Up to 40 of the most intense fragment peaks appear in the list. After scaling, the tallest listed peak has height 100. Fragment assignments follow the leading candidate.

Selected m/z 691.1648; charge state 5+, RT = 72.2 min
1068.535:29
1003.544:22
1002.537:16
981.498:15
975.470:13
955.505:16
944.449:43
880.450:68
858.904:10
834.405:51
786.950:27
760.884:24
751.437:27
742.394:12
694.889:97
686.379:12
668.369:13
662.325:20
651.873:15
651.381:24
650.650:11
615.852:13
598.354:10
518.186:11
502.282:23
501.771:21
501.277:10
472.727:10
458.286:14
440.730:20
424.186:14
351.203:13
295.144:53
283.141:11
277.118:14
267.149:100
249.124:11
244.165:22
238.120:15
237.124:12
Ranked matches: not identified
Observed mass: 3450.788 Da

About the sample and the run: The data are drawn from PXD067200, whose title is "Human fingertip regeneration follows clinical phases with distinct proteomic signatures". Sample: Homo sapiens. Recorded for this sample: material: wound fluid; clinical group: fingertip amputation wound; treatment: silicone finger cap. enzyme=trypsin. The peptides were measured on Q Exactive HF.